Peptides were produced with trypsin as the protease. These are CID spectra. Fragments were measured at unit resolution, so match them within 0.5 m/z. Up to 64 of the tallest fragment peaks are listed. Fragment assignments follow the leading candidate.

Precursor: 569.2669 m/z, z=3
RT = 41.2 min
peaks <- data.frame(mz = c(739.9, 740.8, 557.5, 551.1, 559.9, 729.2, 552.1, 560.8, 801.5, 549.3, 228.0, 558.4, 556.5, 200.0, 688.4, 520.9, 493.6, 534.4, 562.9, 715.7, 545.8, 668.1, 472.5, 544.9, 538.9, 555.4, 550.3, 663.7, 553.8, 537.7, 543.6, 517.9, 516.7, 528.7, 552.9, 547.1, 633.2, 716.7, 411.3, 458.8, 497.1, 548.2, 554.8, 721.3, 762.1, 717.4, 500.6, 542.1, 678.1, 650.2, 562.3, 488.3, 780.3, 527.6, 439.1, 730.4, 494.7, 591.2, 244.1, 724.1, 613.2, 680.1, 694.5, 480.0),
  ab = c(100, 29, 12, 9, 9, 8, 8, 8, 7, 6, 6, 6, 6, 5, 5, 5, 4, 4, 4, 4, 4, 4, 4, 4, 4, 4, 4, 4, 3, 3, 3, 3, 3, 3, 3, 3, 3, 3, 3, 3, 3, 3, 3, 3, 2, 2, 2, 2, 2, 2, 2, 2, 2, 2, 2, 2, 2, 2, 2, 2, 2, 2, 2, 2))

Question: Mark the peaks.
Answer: 557.5 is y10++, 739.9 is y13++ +CYV

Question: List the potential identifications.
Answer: NICYVITHGDAKDQE
Confidence: 95%